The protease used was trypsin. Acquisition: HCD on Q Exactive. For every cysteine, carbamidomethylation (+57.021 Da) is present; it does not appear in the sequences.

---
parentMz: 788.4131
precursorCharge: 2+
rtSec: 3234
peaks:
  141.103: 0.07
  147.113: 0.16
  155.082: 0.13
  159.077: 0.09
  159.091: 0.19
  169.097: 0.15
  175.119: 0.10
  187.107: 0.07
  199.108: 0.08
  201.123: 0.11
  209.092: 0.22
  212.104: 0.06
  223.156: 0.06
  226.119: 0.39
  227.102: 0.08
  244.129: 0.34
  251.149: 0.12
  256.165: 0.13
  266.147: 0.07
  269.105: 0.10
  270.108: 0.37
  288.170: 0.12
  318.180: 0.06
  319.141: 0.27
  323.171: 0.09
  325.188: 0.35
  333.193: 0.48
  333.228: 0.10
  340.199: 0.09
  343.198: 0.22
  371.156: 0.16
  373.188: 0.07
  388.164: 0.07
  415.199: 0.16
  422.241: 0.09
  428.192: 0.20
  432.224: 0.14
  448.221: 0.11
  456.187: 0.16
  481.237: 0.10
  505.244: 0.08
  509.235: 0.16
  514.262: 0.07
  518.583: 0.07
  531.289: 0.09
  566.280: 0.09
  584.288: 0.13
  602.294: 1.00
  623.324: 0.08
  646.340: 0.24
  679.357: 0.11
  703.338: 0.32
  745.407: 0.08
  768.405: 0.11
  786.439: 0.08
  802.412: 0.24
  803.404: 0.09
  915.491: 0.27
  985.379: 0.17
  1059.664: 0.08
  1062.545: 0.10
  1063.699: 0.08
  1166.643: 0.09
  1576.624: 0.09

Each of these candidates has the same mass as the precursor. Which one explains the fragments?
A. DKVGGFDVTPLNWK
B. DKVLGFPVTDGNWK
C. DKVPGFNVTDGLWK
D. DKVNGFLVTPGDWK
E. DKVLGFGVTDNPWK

Choice D, DKVNGFLVTPGDWK.

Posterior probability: 99%
What each peak is:
147.113: y1
155.082: internal PG
159.091: immonium W
199.108: internal TP
201.123: internal VT
226.119: b2-H2O
227.102: b2-NH3
244.129: b2
270.108: internal PGD
318.180: internal GFL
319.141: internal NGF
325.188: b3-H2O
333.193: y2
343.198: b3
371.156: internal TPGD
432.224: internal NGFL
448.221: y3
456.187: internal PGDW
505.244: y4
514.262: b5
584.288: y5-H2O
602.294: y5
703.338: y6
802.412: y7
915.491: y8
1062.545: y9